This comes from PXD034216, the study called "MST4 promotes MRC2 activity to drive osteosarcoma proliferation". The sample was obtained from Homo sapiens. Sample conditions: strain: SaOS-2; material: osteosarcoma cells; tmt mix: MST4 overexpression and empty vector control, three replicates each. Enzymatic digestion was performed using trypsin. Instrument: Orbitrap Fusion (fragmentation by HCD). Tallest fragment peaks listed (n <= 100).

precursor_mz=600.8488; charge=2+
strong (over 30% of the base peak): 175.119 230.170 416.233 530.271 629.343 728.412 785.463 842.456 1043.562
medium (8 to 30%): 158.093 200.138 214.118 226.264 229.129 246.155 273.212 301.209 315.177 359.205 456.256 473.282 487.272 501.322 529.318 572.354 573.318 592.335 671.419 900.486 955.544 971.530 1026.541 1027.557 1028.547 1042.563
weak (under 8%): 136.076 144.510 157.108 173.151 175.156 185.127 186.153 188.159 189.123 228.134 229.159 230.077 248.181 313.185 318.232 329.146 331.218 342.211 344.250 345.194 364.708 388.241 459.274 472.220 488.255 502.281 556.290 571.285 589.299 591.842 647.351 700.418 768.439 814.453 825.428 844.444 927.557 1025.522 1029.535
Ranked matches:
1. (+229.16)-ADNVVNIAR (almost certain)
Modified residues: a TMT 6/10/11-plex tag on the N-terminus; Calculated mass: 1199.6825 Da; Explained intensity: 66%; Organism: Homo sapiens
Peak labels: 175.119: y1; 629.343: b4; 842.456: b6; 416.233: b2; 785.463: y7; 230.170: tag ion; 530.271: b3; 728.412: b5; 158.093: y1-17; 229.129: y2-17; 900.486: y8; 273.212: a1; 572.354: y5; 214.118: int(NV); 200.138: int(NI-28); 301.209: b1; 592.335: p-17^2; 246.155: y2; 955.544: b7; 456.256: y4-17; 473.282: y4; 671.419: y6; 329.146: int(DNV); 591.842: p-18^2; 342.211: y3-17; 228.134: int(NI); 700.418: a5; 185.127: int(IA); 157.108: y1-18; 768.439: y7-17; 825.428: b6-17; 388.241: a2; 502.281: a3; 313.185: int(NVV); 230.077: int(DN)